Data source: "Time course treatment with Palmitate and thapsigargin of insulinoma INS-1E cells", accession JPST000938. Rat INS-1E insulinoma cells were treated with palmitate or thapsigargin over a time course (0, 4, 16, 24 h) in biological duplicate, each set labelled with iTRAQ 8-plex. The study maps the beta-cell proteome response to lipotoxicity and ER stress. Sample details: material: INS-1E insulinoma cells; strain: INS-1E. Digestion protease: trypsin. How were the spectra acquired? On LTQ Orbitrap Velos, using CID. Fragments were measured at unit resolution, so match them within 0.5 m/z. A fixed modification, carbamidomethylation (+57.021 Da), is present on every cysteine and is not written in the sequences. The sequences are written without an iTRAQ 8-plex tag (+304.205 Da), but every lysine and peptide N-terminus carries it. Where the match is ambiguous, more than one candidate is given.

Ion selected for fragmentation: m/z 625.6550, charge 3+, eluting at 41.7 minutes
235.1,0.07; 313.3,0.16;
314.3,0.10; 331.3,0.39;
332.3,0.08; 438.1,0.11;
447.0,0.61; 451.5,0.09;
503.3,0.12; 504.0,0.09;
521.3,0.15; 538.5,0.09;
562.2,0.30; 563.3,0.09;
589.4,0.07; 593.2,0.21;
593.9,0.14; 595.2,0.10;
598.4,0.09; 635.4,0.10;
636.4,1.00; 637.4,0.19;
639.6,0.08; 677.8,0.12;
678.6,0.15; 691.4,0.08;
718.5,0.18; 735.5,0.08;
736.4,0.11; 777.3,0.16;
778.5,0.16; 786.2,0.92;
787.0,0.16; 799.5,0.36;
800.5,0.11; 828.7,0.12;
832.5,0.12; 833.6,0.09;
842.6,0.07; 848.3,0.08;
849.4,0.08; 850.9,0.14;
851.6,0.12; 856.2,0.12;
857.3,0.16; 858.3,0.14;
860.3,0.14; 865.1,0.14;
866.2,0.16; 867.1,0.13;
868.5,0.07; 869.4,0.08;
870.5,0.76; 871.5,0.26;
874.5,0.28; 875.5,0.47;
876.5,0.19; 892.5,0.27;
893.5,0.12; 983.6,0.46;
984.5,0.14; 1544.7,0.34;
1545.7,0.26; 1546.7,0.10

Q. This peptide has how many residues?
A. 13 residues.

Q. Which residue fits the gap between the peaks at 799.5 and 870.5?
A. Measured gap 71.0 versus residue mass 71.0: a match to alanine (A).

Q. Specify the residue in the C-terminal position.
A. That is arginine (R).

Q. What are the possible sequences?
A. {"SEDYALPSYVDRR": "confident, 99%"}

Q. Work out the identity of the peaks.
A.
- 313.3: y2-H2O
- 331.3: y2
- 447.0: y7^2+
- 503.3: y8^2+ or b2-H2O
- 521.3: b2
- 636.4: b3
- 637.4: b3 M+1
- 677.8: y11^2+
- 691.4: y5-NH3
- 799.5: b4
- 800.5: b4 M+1
- 850.9: b12^2+
- 870.5: b5
- 871.5: b5 M+1
- 874.5: y7-H2O
- 875.5: y7-NH3
- 876.5: y7-NH3 M+1
- 892.5: y7
- 893.5: y7 M+1
- 983.6: b6
- 984.5: b6 M+1
- 1544.7: b11
- 1545.7: b11 M+1

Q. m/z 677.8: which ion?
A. m/z 677.8 is y11^2+: the last 11 residues (DYALPSYVDRR), charge 2+.

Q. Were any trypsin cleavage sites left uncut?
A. 1, after R12.

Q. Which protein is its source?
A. Cytochrome c oxidase subunit 4 isoform 1, mitochondrial (Cox4i1, P10888, Rattus norvegicus), residues 30 to 42.

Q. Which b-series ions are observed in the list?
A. b2, b3, b4, b5, b6, b11 and b12.